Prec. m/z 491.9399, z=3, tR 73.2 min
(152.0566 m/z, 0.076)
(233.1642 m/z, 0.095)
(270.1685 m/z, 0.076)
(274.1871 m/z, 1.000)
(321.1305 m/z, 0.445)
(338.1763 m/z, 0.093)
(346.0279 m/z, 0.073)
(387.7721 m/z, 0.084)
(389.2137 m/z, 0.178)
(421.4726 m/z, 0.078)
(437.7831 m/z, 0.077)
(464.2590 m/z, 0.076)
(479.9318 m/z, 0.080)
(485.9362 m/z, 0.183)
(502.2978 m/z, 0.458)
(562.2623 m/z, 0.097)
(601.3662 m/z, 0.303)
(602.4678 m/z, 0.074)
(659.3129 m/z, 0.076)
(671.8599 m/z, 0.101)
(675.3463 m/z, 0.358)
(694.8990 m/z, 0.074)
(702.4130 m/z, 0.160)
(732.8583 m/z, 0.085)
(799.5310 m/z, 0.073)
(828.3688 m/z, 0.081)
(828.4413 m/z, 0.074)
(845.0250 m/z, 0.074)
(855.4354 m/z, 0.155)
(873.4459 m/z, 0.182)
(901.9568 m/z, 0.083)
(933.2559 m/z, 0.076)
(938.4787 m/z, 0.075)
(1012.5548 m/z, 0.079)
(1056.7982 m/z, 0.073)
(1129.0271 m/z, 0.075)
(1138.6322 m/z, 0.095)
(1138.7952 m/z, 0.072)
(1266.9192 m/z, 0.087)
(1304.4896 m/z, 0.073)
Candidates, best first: {"IFREEPTVLDVR": 0.99}
Elemental formula: C66H108N18O20; Theoretical neutral mass: 1472.7987 Da; Error: -0.6 ppm; Share of listed intensity explained: 58%; Bond coverage: 6 of 11; Observed mass: 1472.798 Da
Ions assigned:
  274.1871 y2
  389.2137 y3
  502.2978 y4
  601.3662 y5
  702.4130 y6
  675.3463 b5
  338.1763 b5^2
  873.4459 b7
  671.8599 y11-H2O^2
  855.4354 b7-H2O
  233.1642 a2
  485.9362 prec-H2O^3
  562.2623 int(FREE)

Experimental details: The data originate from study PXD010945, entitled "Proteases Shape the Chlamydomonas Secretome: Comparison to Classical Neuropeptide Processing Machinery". Taxon: Chlamydomonas reinhardtii. Sample details: material: soluble secretome of mating gametes; extract: SDS-PAGE gel slice, tryptic digest. The proteins were cleaved with trypsin. Spectrometer: Orbitrap Fusion.